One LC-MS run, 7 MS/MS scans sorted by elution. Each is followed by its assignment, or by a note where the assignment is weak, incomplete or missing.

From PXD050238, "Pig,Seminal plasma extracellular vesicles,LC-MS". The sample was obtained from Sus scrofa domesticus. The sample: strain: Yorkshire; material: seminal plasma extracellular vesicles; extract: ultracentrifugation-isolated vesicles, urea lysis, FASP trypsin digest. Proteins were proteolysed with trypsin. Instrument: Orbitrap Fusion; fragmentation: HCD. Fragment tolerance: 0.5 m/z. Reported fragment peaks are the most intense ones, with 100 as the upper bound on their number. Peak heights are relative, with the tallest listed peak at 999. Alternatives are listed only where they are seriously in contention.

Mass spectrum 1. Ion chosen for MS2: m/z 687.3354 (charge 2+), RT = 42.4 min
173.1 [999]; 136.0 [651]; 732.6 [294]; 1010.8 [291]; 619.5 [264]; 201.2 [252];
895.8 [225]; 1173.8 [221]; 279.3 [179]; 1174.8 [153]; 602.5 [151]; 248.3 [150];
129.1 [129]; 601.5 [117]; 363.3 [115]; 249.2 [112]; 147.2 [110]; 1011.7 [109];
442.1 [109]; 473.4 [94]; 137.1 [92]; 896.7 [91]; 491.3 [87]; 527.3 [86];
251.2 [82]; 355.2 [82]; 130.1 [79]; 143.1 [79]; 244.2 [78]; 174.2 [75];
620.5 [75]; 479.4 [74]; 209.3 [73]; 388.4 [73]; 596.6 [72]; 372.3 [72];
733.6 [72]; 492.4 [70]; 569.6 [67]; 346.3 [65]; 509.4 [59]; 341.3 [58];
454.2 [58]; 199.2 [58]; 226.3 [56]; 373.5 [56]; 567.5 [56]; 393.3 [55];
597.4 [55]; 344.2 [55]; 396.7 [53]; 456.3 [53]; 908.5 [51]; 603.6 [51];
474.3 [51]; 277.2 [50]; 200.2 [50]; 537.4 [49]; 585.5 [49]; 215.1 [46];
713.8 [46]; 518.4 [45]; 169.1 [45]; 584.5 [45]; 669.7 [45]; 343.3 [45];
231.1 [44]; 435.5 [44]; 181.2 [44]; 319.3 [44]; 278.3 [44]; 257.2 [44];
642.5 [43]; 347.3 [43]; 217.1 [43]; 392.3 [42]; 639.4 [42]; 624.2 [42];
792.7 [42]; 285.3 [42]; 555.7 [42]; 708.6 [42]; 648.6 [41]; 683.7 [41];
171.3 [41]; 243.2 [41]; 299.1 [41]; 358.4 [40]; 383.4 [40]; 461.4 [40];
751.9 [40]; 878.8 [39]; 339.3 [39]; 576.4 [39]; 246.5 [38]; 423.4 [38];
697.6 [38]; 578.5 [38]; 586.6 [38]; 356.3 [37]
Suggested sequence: SLYN(+0.98)YIQQDTK [high, 99%]
Molecular formula: C61H92N14O22; Precursor error: +3.8 ppm; Protein match: Annexin A2 (ANXA2, P19620); Stretches of unproven order: S1-L2
Assigned peaks: Y immonium at 136.0 | y_1 at 147.2 | a_2 at 173.1 | b_2 at 201.2 | y_2 at 248.3 | y_3 at 363.3 | b_4-H2O at 461.4 | y_4-H2O at 473.4 | b_4 at 479.4 | y_4 at 491.3 | y_5-H2O at 601.5 | y_5-NH3 at 602.5 | y_5-NH3 iso1 at 603.6 | y_5 at 619.5 | y_5 iso1 at 620.5 | b_5 at 642.5 | y_6 at 732.6 | y_6 iso1 at 733.6 | y_7 at 895.8 | y_7 iso1 at 896.7 | y_8 at 1010.8 | y_9 at 1173.8 | y_9 iso1 at 1174.8

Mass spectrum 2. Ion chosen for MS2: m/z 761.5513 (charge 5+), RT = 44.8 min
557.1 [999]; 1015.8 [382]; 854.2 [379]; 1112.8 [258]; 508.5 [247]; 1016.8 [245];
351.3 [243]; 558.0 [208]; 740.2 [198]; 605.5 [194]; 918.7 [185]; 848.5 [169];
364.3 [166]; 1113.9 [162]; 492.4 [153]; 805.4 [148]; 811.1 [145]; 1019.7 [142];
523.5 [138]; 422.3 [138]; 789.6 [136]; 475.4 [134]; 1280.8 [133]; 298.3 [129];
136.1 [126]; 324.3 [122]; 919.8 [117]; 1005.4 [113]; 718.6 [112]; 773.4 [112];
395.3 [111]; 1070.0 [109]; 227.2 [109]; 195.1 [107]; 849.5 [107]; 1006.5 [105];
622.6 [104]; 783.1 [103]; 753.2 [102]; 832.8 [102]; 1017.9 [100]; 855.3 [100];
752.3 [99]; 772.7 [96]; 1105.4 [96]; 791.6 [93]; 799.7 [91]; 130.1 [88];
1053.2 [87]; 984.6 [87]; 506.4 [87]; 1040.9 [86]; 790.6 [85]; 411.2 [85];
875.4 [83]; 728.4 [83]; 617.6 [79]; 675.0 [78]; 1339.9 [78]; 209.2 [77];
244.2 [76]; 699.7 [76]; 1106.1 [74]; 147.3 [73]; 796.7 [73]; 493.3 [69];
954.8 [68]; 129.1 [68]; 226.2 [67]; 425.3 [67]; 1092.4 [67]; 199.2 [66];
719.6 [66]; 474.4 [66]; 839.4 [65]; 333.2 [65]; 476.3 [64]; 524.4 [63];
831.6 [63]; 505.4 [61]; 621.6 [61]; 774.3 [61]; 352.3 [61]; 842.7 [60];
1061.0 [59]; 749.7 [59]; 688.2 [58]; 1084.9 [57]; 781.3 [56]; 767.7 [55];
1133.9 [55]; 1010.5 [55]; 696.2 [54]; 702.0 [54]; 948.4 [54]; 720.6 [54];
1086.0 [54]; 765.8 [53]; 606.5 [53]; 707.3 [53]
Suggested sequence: VNHATPSAAYAHSADRDWYSDNEMPPEALIQGC(+57.02)K as its M+2 isotope [fairly high, 95%]
Molecular formula: C163H241N47O55S2; Stretches of unproven order: V1-H3, P6-D17, W18-N22, G32-C33
Assigned peaks: Y immonium at 136.1 | y_1 at 147.3 | b_3 at 351.3 | b_3 iso1 at 352.3 | y_3 at 364.3 | b_4 at 422.3 | y_4-H2O at 474.4 | y_4-NH3 at 475.4 | y_4 at 492.4 | b_5-H2O at 505.4 | b_5-NH3 at 506.4 | y_9^2+ at 508.5 | b_5 at 523.5 | b_5 iso1 at 524.4 | y_10^2+ at 557.1 | y_5 at 605.5 | y_5 iso1 at 606.5 | y_11^2+ at 622.6 | y_6 at 718.6 | y_6 iso1 at 719.6 | y_7 at 789.6 | y_7 iso1 at 790.6 | b_22^3+ at 811.1 | b_9-H2O at 831.6 | y_21^3+ or b_9-NH3 at 832.8 | y_8 at 918.7 | y_8 iso1 at 919.8 | b_27^3+ at 1005.4 | y_9 at 1015.8 | y_9 iso1 at 1016.8 | y_17^2+ at 1019.7 | y_10 at 1112.8 | y_10 iso1 at 1113.9

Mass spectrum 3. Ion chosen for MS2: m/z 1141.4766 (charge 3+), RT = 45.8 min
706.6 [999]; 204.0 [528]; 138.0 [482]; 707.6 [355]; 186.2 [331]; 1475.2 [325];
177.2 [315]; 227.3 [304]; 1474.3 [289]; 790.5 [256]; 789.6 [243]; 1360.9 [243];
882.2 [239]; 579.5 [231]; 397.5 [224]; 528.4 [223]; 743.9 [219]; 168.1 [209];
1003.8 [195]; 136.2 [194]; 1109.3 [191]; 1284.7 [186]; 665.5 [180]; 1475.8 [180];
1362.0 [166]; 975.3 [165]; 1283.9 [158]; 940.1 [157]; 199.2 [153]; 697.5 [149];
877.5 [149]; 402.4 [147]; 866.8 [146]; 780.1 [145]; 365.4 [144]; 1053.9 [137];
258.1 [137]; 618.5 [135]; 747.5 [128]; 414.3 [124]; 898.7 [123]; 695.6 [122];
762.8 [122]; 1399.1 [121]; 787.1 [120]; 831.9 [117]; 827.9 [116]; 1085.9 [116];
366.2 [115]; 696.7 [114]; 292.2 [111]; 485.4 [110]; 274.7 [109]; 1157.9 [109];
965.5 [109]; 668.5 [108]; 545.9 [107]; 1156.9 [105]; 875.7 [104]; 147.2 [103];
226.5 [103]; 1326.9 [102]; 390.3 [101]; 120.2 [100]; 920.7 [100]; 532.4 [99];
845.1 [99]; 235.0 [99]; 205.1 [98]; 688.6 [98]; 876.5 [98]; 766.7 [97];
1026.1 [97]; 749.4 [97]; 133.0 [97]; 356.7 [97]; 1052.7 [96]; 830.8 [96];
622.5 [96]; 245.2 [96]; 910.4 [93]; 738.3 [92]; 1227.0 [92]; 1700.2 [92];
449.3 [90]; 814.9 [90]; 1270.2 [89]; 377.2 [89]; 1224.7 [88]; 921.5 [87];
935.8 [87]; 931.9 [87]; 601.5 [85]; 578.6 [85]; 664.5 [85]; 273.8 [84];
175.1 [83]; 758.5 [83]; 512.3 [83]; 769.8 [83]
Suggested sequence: GFPC(+57.02)RPALGEC(+57.02)DLPEYC(+57.02)DGSSGEC(+57.02)PPDSYK as its M+2 isotope [fairly high, 90%]
Molecular formula: C143H210N38O52S4; Stretches of unproven order: G1-R5, P6-E10, C11-D12, L13-Y16, C17-D18, G19-S21, G22-C24, S28-Y29
Assigned peaks: F immonium at 120.2 | Y immonium at 136.2 | y_1 at 147.2 | a_2 at 177.2 | y_3 at 397.5 | y_4 at 512.3 | b_5-NH3 at 601.5 | b_5 at 618.5 | y_6-H2O at 688.6 | b_6-H2O at 697.5 | y_6 at 706.6 | y_6 iso1 at 707.6 | y_14^2+ at 780.1 | y_9 at 1052.7 | b_10 at 1085.9 | y_12 at 1283.9 | b_12 at 1360.9 | b_12 iso1 at 1362.0

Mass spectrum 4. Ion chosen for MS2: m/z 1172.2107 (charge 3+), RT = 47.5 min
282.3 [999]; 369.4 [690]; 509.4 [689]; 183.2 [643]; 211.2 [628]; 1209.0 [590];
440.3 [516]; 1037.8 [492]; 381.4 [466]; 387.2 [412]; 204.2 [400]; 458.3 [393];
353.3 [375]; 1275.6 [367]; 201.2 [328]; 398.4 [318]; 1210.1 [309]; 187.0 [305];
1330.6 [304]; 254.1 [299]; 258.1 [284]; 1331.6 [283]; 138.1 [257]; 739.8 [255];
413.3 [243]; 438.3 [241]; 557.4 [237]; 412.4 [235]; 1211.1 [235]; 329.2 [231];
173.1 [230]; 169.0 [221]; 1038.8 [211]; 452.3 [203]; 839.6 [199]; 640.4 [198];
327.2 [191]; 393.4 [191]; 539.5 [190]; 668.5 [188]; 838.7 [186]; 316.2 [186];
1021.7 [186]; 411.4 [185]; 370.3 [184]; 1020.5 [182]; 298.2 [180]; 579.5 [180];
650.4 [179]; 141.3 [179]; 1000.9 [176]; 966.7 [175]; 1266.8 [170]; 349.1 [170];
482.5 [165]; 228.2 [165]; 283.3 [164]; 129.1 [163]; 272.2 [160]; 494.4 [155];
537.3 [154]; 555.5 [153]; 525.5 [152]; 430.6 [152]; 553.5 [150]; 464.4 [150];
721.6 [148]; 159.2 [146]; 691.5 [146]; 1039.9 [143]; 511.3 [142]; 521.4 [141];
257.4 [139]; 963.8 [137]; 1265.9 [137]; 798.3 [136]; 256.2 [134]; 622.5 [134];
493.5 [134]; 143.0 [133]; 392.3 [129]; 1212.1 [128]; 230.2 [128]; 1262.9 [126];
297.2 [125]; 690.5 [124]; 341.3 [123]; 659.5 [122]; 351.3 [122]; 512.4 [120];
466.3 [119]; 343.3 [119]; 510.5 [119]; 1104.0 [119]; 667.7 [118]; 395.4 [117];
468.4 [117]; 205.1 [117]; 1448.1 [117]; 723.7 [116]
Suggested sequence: EAADAPIAVQPASATETTQLTADSHPSYHTDGFN as its M+1 isotope [fairly high, 90%]
Molecular formula: C150H225N41O57; Protein match: DnaJ homolog subfamily C member 5 (DNAJC5, A0A0B8RVY0); Stretches of unproven order: E1-A2, P6-I7, A8-Q10, P11-T30, D31-N34
Assigned peaks: a_2 at 173.1 | b_2-H2O at 183.2 | b_2 at 201.2 | b_3 at 272.2 | b_4 at 387.2 | b_5-H2O at 440.3 | y_4 at 452.3 | b_5 at 458.3 | b_6-H2O at 537.3 | b_7-H2O at 650.4 | b_7 at 668.5 | b_10 at 966.7

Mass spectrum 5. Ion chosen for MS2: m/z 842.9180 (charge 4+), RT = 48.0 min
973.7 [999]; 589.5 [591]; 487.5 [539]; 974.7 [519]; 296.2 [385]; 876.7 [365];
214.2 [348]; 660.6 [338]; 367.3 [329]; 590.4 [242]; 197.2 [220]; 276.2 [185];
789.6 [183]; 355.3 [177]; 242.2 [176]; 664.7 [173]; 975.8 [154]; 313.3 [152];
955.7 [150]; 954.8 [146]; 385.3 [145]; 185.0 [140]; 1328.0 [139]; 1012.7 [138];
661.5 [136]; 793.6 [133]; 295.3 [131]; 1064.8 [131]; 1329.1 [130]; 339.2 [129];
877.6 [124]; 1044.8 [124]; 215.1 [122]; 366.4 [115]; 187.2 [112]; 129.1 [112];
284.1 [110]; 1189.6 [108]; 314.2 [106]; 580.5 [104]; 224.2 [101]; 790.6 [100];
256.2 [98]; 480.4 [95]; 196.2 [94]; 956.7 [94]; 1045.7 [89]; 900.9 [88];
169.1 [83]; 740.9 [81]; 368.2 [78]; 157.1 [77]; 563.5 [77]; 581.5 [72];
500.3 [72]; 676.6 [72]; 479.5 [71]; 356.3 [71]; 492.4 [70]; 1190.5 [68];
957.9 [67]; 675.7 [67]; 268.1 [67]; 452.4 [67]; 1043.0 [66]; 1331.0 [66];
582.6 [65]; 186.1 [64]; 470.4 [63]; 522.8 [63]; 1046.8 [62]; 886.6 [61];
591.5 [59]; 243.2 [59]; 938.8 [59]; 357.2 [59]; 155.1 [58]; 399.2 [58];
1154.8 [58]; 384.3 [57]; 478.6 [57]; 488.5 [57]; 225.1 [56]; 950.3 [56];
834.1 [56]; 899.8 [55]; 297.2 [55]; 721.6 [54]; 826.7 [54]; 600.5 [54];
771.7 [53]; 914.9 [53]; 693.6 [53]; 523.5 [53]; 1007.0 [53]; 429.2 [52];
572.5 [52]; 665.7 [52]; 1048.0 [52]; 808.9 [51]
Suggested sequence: QLAALTLEDEEEVKKEVDPGEAPSEAPSETR as its M+1 isotope [high, 99%]
Molecular formula: C142H231N37O57; Stretches of unproven order: Q1-L2, L5-D18, P19-E21, S28-E29, T30-R31
Assigned peaks: a_2 at 214.2 | b_2-H2O at 224.2 | b_2 at 242.2 | y_2 at 276.2 | y_5^2+ or b_3-H2O at 295.3 | b_3 at 313.3 | b_4-H2O at 366.4 | b_4 at 384.3 | b_5-H2O at 479.5 | b_5-NH3 at 480.4 | y_9^2+ at 487.5 | y_4 at 492.4 | y_5-NH3 at 572.5 | b_6-H2O at 580.5 | y_5 at 589.5 | y_5 iso1 at 590.4 | y_6 at 660.6 | y_6 iso1 at 661.5 | y_13^2+ at 664.7 | b_7-H2O at 693.6 | y_7 at 789.6 | y_7 iso1 at 790.6 | y_8 at 876.7 | y_8 iso1 at 877.6 | b_9-NH3 at 938.8 | b_17-H2O^2+ at 954.8 | y_9 at 973.7 | y_9 iso1 at 974.7 | y_10 at 1044.8 | y_10 iso1 at 1045.7 | y_13 at 1328.0 | y_13 iso1 at 1329.1

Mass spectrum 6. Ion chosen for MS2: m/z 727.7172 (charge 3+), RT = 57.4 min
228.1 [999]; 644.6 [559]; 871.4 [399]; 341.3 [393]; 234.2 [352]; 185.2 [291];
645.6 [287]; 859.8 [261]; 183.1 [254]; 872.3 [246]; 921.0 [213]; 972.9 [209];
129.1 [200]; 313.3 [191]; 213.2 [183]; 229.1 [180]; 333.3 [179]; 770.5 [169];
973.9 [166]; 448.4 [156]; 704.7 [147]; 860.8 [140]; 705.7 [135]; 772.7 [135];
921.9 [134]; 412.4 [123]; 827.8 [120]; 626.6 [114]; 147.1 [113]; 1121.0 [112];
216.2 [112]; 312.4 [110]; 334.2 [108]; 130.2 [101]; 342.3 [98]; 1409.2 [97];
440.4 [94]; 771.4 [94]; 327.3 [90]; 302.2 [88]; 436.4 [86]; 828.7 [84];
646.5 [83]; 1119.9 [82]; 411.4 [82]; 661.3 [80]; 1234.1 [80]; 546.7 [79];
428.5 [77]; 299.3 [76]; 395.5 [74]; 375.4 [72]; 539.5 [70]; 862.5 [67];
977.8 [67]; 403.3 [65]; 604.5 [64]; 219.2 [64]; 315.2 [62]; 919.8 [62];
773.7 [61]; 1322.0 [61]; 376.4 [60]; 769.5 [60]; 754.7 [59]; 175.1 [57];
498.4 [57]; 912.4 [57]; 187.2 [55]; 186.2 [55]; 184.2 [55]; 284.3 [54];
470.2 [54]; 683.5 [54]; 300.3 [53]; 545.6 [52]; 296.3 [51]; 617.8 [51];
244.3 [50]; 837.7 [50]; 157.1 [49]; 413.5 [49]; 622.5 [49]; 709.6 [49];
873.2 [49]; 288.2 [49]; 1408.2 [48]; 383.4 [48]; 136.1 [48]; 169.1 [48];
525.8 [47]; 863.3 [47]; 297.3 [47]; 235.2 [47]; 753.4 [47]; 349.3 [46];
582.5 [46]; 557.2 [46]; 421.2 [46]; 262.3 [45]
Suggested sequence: GAVLVSDMSSN(+0.98)FLSKPVDVSK [medium, 70%]; else GAVLVSDMSSNFLSKPVDVSK as its M+1 isotope [very low, 20%]
Either deamidation, or the instrument picked a heavier isotope.
Assigned peaks (top candidate): b_2 or y_1-H2O at 129.1 | y_1 at 147.1 | y_2-H2O at 216.2 | b_3 at 228.1 | y_2 at 234.2 | a_4 at 313.3 | y_3-H2O at 315.2 | y_3 at 333.3 | b_4 at 341.3 | a_5 or y_11^3+ at 412.4 | b_5 at 440.4 | y_4 at 448.4 | y_6 at 644.6 | y_6 iso1 at 645.6 | y_7-H2O at 754.7 | b_15^2+ at 769.5 | y_14^2+ at 770.5 | y_7 at 772.7 | y_7 iso1 at 773.7 | y_15^2+ at 827.8 | y_8 at 859.8 | y_8 iso1 at 860.8 | y_16^2+ at 871.4 | y_17^2+ at 921.0 | y_9 at 972.9 | y_9 iso1 at 973.9 | y_18^2+ at 977.8 | y_10 at 1119.9

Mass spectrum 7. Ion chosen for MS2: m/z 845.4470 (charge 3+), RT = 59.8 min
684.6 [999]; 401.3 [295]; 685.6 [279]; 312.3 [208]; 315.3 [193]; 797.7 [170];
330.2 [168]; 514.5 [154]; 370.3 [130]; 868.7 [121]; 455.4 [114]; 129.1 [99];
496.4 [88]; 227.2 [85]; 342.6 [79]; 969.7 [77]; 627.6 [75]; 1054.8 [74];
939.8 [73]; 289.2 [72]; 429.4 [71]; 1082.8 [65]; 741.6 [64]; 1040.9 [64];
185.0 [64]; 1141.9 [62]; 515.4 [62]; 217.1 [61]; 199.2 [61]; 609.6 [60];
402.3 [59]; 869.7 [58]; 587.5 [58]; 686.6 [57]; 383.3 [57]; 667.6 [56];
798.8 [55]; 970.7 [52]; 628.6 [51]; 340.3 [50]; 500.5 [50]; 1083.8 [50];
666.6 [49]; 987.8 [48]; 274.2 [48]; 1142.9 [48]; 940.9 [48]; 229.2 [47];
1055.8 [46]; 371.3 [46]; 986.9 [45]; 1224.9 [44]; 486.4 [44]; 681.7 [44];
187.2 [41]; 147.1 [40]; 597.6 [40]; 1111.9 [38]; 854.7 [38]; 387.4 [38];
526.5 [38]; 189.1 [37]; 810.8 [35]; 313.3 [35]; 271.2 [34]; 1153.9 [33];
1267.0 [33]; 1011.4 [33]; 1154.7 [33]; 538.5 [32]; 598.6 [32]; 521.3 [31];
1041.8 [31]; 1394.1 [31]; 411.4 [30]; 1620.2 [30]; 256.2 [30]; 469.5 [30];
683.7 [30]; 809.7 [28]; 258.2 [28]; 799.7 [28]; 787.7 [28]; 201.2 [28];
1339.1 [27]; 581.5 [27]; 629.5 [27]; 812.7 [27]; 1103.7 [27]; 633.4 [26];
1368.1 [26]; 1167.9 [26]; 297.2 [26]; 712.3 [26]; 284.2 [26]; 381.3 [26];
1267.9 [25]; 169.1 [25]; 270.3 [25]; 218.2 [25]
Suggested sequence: DTIALLC(+57.02)KPEPELN(+0.98)AAIPSANPAK [fairly high, 95%]
Molecular formula: C111H184N28O37S; Precursor error: +3.7 ppm; Stretches of unproven order: D1-I3, P9-E10, P11-E12, I17-P18, P22-K24
Assigned peaks: b_3-H2O at 312.3 | y_3 at 315.3 | b_3 at 330.2 | b_4 at 401.3 | b_4 iso1 at 402.3 | y_4-H2O at 411.4 | y_4 at 429.4 | b_5-H2O at 496.4 | y_5 at 500.5 | b_5 at 514.5 | b_5 iso1 at 515.4 | y_6 at 587.5 | b_6 at 627.6 | y_7 or b_12^2+ at 684.6 | b_7 at 787.7 | y_8 at 797.7 | y_16^2+ at 810.8 | y_9 at 868.7 | y_10 at 939.8 | y_10 iso1 at 940.9 | y_11 at 1054.8 | y_11 iso1 at 1055.8 | b_10 at 1141.9 | b_10 iso1 at 1142.9 | y_12 at 1167.9